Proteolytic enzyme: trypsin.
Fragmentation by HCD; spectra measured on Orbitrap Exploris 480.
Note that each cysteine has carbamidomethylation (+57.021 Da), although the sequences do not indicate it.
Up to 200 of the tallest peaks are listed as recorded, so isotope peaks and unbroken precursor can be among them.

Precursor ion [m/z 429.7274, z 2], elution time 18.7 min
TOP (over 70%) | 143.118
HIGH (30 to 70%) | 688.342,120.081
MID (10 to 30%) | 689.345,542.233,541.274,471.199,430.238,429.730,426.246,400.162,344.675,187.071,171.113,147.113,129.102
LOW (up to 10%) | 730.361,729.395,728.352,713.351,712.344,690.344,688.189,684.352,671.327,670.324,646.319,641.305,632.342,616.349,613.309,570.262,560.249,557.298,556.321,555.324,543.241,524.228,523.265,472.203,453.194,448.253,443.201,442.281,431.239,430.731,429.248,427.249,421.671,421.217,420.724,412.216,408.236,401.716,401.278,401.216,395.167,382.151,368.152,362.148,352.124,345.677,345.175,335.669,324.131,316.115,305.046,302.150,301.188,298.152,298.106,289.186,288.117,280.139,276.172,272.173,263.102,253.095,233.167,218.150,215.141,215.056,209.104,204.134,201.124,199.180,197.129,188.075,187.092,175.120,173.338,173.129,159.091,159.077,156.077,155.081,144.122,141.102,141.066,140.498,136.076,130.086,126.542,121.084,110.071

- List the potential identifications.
  - GLFDHAAK [0.99]

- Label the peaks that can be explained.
  143.118 a2; 688.342 y6; 120.081 F immonium; 541.274 y5; 344.675 y6 2+; 689.345 y6 13C; 171.113 b2; 129.102 y1-H2O; 426.246 y4; 471.199 internal FDHA; 429.730 parent 2+; 147.113 y1; 400.162 internal FDH; 130.086 y1-NH3; 289.186 y3; 110.071 H immonium; 345.175 y6 2+ 13C; 401.216 y7 2+; 144.122 a2 13C; 209.104 internal HA; 324.131 internal DHA; 641.305 b6; 218.150 y2; 201.124 y2-NH3; 395.167 internal DHAA; 401.716 y7 2+ 13C; 427.249 y4 13C; 335.669 y6-H2O 2+; 712.344 b7; 121.084 F immonium 13C; 472.203 internal FDHA 13C; 253.095 internal DH; 690.344 y6 13C2; 421.217 parent-NH3 2+; 263.102 internal FD; 613.309 a6; 523.265 y5-H2O; 570.262 b5; 713.351 b7 13C; 420.724 parent-H2O 2+; 684.352 a7; 280.139 internal HAA; 408.236 y4-H2O; 345.677 y6 2+ 13C2

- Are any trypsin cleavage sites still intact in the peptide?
  No, none.

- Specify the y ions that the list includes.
  y1, y2, y3, y4, y5, y6 and y7.